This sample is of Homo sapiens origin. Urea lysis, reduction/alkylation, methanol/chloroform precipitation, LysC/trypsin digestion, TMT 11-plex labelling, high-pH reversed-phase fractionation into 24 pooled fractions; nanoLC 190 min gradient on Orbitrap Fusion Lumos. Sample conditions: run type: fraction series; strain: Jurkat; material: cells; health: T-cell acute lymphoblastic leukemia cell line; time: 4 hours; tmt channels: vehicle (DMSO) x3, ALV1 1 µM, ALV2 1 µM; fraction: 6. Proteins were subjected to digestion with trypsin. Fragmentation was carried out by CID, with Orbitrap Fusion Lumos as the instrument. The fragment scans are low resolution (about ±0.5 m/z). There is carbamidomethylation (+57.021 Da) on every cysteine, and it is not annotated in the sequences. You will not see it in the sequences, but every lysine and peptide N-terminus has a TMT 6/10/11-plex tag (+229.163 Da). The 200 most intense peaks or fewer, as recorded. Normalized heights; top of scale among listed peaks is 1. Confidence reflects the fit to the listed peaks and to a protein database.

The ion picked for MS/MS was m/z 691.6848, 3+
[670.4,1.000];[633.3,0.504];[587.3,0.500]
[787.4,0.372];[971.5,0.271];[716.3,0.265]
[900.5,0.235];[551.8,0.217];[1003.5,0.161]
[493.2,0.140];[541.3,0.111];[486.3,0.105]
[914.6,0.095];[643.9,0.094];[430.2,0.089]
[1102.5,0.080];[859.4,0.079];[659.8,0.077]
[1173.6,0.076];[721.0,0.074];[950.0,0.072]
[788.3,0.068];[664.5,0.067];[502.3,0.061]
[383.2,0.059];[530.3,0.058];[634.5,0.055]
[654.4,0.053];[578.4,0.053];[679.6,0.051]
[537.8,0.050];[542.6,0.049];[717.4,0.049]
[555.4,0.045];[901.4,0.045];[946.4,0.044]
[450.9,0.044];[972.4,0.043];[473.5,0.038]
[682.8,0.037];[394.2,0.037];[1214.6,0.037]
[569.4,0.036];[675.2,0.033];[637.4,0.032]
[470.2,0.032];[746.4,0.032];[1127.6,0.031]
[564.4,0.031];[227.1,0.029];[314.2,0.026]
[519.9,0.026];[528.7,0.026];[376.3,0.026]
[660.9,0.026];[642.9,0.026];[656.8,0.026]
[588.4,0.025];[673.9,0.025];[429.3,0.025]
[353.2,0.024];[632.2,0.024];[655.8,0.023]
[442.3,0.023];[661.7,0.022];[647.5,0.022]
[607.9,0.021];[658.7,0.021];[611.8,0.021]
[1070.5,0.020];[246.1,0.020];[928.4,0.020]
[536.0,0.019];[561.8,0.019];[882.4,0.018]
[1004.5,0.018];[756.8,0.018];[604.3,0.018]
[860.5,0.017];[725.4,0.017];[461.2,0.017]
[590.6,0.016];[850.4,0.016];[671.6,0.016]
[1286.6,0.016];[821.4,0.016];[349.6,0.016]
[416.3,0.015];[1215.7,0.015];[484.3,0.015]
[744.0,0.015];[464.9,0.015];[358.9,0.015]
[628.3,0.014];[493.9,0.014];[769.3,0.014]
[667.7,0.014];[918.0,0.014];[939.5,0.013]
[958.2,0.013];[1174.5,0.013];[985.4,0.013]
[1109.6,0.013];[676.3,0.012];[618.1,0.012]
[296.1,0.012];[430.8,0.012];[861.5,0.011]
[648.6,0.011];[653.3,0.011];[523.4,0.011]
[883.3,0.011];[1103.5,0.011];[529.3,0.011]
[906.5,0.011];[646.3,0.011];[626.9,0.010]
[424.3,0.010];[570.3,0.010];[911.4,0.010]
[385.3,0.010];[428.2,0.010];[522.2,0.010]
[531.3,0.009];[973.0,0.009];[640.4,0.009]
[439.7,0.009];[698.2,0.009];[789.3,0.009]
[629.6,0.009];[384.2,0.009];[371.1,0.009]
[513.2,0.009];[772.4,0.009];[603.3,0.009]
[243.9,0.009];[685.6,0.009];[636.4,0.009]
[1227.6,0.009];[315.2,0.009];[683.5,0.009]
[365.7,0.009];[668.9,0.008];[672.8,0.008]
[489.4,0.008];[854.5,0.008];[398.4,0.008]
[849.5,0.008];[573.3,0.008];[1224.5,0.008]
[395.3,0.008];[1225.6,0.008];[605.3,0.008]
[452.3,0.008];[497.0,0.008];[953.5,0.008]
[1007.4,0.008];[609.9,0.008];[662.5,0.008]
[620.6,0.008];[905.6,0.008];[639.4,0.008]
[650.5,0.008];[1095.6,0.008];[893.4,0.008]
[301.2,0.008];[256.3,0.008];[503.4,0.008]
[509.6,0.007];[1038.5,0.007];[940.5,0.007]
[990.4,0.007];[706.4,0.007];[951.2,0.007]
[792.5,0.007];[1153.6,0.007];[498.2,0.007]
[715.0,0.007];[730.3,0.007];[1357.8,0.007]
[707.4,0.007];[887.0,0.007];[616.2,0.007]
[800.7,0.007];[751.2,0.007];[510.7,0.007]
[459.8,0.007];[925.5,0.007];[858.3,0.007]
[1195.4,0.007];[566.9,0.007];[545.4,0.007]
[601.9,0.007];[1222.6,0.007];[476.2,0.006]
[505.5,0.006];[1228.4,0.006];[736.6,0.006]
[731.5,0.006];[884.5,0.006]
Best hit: AQGM(ox)PESGVALAEGFHAR (0.99)
Theoretical neutral mass: 2072.0312 Da; Intensity explained: 65%; Cleavages seen: 14 of 17; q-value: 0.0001; Species: Homo sapiens
Ions assigned:
383.2: y3+ +HAR
530.3: y4+ +F
587.3: y5+ +G
716.3: y6+ +E
787.4: y7+ +A
394.2: y7++
900.5: y8+ +L
971.5: y9+ +A
1070.5: y10+ +V
1127.6: y11+ +G
564.4: y11++
1214.6: y12+ +S
607.9: y12++
721.0: y14++ +PE
429.3: b2+ +AQ
633.3: b4+ +GM(ox)
859.4: b6+ +PE
430.2: b6++
946.4: b7+ +S
1003.5: b8+ +G
1102.5: b9+ +V
551.8: b9++
1173.6: b10+ +A
643.9: b11++ +L
914.6: b16++
950.0: b17++ +A
670.4: b12-H2O++
486.3: b3+ or y9++
384.2: y3+ 13C
531.3: y4+ 13C
588.4: y5+ 13C
634.5: b4+ 13C
717.4: y6+ 13C
788.3: y7+ 13C
860.5: b6+ 13C
901.4: y8+ 13C
972.4: y9+ 13C
1004.5: b8+ 13C
1103.5: b9+ 13C
1174.5: b10+ 13C
1215.7: y12+ 13C